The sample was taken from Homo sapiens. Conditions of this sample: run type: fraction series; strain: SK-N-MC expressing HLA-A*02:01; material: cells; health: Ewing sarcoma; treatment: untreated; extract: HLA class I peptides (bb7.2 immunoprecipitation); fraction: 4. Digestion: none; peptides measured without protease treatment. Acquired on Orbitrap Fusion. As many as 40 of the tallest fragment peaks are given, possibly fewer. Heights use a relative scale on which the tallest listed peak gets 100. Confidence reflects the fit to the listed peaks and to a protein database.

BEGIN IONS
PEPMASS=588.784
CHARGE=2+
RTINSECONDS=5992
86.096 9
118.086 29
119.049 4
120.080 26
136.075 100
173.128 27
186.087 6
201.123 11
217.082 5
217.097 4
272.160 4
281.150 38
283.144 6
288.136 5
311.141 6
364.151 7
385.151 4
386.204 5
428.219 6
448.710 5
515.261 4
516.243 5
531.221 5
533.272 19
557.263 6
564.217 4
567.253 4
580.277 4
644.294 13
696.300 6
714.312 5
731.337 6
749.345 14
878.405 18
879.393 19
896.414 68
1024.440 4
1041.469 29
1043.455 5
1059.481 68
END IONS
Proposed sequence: SIANFSEFYV [99%]
Modified residues: none
Cleavages seen: 8 of 9
Measured neutral mass: 1175.553 Da
Interpreted peaks: imm(Y) at 136.075; b8 at 896.414; b9 at 1059.481; y2 at 281.150; b9-18 at 1041.469; y1 at 118.086; a2 at 173.128; imm(F) at 120.080; b8-17 at 879.393; b5 at 533.272; b8-18 at 878.405; b7 at 749.345; y5 at 644.294; b2 at 201.123; imm(L/I) at 86.096; int FSE at 364.151; b7-18 at 731.337; int AN at 186.087; y4 at 557.263; int FY at 311.141; int FY-28 at 283.144; y3 at 428.219; b5-17 at 516.243; b4 at 386.204; int SE at 217.082; b5-18 at 515.261; b3 at 272.160